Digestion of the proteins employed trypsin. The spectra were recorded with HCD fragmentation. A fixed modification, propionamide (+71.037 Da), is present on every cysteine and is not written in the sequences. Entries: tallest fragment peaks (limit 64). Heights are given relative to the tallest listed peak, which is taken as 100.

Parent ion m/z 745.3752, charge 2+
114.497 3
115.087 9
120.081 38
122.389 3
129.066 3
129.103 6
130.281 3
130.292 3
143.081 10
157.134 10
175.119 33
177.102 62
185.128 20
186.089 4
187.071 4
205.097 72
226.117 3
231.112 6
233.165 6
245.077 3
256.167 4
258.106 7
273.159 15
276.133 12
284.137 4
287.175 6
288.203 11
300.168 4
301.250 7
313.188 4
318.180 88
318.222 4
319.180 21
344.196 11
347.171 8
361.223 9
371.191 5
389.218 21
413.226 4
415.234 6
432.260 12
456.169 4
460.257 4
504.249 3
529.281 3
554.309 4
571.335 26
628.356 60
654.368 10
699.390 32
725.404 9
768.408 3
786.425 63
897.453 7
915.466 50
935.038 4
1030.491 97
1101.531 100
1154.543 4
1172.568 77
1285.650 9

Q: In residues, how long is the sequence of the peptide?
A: Number of residues: 14.

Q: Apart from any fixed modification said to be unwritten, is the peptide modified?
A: No, none to report.

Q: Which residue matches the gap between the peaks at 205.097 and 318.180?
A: It works out to 113.083, which fits leucine or isoleucine (L/I) (residue mass 113.084).

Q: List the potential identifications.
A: GFLAADESAGPWLR
Conf.: 99%

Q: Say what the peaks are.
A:
| m/z | ion |
|---|---|
| 115.087 | int AA-CO |
| 120.081 | imm(F) |
| 129.066 | int AG |
| 143.081 | int AA |
| 157.134 | int LA-CO |
| 175.119 | y1+ |
| 177.102 | a2+ |
| 185.128 | int LA |
| 187.071 | int AD |
| 205.097 | b2+ |
| 226.117 | int AGP |
| 245.077 | int DE |
| 256.167 | int LAA |
| 258.106 | int AAD |
| 284.137 | int PW |
| 288.203 | y2+ |
| 300.168 | b3-H2O+ |
| 318.180 | b3+ |
| 361.223 | a4+ |
| 371.191 | int LAAD |
| 389.218 | b4+ |
| 432.260 | a5+ |
| 460.257 | b5+ |
| 554.309 | y4-NH3+ |
| 571.335 | y4+ |
| 628.356 | y5+ |
| 699.390 | y6+ |
| 768.408 | y7-H2O+ |
| 786.425 | y7+ |
| 897.453 | y8-H2O+ |
| 915.466 | y8+ |
| 1030.491 | y9+ |
| 1101.531 | y10+ |
| 1172.568 | y11+ |
| 1285.650 | y12+ |

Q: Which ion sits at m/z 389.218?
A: That's b4+ at m/z 389.218, in other words the first 4 residues (GFLA), charge 1+.

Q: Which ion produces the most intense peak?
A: m/z 1101.531: y10+, the last 10 residues (ADESAGPWLR), charge 1+.

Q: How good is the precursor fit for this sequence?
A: The m/z calculates to 745.3753, so the error is -0.2 ppm.

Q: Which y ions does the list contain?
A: y1, y2, y4, y5, y6, y7, y8, y9, y10, y11 and y12.